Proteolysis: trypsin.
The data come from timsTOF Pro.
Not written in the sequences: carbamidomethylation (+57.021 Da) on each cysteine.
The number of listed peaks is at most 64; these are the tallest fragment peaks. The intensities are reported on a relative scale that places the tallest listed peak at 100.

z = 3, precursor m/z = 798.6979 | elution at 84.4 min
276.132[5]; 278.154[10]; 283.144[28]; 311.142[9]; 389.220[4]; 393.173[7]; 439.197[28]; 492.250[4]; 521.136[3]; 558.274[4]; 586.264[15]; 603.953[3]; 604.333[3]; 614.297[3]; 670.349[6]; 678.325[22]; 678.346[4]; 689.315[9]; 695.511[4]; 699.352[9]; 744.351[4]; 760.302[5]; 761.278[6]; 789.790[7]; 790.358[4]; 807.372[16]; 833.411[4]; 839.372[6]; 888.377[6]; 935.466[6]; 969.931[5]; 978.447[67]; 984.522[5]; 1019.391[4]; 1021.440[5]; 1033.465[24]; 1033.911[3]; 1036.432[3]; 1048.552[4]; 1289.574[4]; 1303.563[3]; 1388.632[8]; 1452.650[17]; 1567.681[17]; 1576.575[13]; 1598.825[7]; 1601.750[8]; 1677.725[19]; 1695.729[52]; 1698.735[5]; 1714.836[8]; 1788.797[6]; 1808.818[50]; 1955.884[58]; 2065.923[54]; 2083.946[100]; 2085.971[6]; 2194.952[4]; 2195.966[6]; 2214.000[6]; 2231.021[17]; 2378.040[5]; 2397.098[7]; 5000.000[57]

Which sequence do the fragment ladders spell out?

Precursor (3+) at m/z 798.6979: neutral mass 2393.072 Da.

Stepping through the y ions from the C-terminus, beginning from water plus a proton (19.018):
y2 278.154: +259.136 = a gap that may be K + M (this step gives no order)
y4 492.250: +214.096 = a gap that may be D + V (this step gives no order)
y5 678.325: +186.075 = W
y6 807.372: +129.047 = E
y7 935.466: +128.094 = K
y8 1048.552: +113.086 = L/I
y(n) 1452.650: +404.098 = residues left unassigned
y(n) 1567.681: +115.031 = D
y(n) 1695.729: +128.048 = Q
y(n) 1808.818: +113.089 = L/I
y(n) 1955.884: +147.066 = F
y(n) 2083.946: +128.062 = Q
y(n) 2231.021: +147.075 = F
From the last y ion up to MH+: 163.06 = Y

b-ion ladder, read starting at the N-terminus, from a single proton (1.007):
b2 311.142: +310.135 = a gap that may be F + Y (this step gives no order)
b3 439.197: +128.055 = Q
b4 586.264: +147.067 = F
b5 699.352: +113.088 = L/I

These steps get as far as YFQFLQD{404.098}LKEW{214.096}{259.136}, leaving the gaps open. I and L are not distinguished.

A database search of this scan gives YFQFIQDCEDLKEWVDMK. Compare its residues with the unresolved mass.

- C[+57.0215]ED: calculated 404.100, observed 404.098
- VD: calculated 214.095, observed 214.096
- MK: calculated 259.135, observed 259.136
Peptide mass: 2393.071 Da (calculated).

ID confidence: firm, 99%
Fragment ions:
int(FQ): 276.132
y2: 278.154
a2: 283.144
b2: 311.142
int(QFI): 389.220
b3: 439.197
y4: 492.250
a4: 558.274
b4: 586.264
y5: 678.325
b5: 699.352
y6: 807.372
y13-H2O(2+): 839.372
y7: 935.466
y15-NH3(2+): 969.931
y15(2+): 978.447
y16-H2O(2+): 1033.465
y8: 1048.552
y11: 1452.650
y12: 1567.681
y13-H2O: 1677.725
y13: 1695.729
b13-H2O: 1698.735
y14: 1808.818
y15: 1955.884
y16-H2O: 2065.923
y16: 2083.946
y17-NH3: 2214.000
y17: 2231.021